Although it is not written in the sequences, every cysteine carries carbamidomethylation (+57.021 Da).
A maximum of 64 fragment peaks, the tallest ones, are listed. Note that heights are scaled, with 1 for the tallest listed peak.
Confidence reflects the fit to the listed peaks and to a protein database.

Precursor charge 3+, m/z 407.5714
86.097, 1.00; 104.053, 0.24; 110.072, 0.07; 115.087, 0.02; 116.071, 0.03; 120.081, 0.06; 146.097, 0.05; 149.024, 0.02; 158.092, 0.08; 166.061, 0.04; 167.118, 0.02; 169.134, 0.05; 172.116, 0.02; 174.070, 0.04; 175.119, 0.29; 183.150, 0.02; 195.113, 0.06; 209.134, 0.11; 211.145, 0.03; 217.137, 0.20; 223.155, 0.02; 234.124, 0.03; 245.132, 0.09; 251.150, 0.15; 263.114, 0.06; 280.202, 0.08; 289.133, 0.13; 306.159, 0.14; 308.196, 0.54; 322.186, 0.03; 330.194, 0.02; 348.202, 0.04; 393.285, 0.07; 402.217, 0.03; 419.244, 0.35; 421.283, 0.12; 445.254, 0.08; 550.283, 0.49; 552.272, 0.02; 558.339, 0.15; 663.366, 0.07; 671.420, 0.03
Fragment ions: 175.119 is y1 +R, 306.159 is y2 +M, 419.244 is y3 +L, 550.283 is y4 +M, 663.366 is y5 +I, 251.150 is b2 +LH, 348.202 is b3 +P, 445.254 is b4 +P, 558.339 is b5 +L, 671.420 is b6 +I, 158.092 is y1-NH3, 289.133 is y2-NH3, 402.217 is y3-NH3, 330.194 is b3-H2O, 223.155 is a2, 167.118 is PP-CO internal, 183.150 is PL-CO internal, 195.113 is PP internal, 211.145 is PL internal, 217.137 is IM-CO internal, 245.132 is IM internal, 308.196 is PPL internal, 421.283 is PPLI internal, 86.097 is Imm-L/I, 104.053 is Imm-M, 110.072 is Imm-H
Putative peptide: LHPPLIMLMR
Est. probability: 99%
Share of listed intensity explained: 86% | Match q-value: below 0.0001 | Protein match: Sterol 14-demethylase (CYP51G1, Q9SAA9) | Protein positions: 350-359 | Protein's organism: Arabidopsis thaliana | Precursor neutral mass: 1219.692 Da | Order taken from the database: L1-H2

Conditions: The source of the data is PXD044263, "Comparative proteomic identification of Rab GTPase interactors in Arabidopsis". The biological source of the sample is Arabidopsis thaliana. The sample: strain: Col-0; material: roots; treatment: naphthyl acetic acid; dose: 5 µM; time: 3 days after treatment (17 days growth); medium: 0.3x Murashige and Skoog, 1% sucrose, liquid; extract: anti-GFP co-immunoprecipitation of crosslinked microsomes. Protease: trypsin. The experiment used Q Exactive as its mass spectrometer.